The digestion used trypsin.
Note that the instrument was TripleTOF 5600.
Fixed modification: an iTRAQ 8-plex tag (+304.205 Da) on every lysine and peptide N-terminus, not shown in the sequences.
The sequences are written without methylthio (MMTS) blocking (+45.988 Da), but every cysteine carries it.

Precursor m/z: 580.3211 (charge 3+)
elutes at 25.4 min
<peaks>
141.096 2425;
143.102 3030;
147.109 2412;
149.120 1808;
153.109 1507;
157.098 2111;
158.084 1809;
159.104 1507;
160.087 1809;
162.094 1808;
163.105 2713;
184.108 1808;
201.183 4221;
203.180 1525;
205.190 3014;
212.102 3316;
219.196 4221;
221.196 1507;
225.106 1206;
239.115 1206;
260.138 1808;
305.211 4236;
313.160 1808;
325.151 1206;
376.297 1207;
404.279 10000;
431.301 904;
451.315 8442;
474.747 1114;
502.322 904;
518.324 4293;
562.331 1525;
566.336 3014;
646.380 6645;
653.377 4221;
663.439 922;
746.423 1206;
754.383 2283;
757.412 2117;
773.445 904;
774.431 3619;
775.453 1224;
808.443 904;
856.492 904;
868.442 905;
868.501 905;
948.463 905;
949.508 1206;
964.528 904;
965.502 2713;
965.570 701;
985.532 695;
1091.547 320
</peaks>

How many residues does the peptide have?
Residue count: 10.

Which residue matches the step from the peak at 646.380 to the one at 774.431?
Measured gap 128.051 versus residue mass 128.059: a match to glutamine (Q).

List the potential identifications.
VNQQPNTSDK
Posterior probability: 99%

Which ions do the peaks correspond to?
305.21 -> intact tag; 404.28 -> b1; 451.32 -> y1; 474.75 -> y6-NH3(2+); 518.32 -> b2; 566.34 -> y2; 646.38 -> b3; 653.38 -> y3; 757.41 -> b4-NH3; 774.43 -> b4; 965.50 -> y6; 985.53 -> b6

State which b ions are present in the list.
b1, b2, b3, b4 and b6.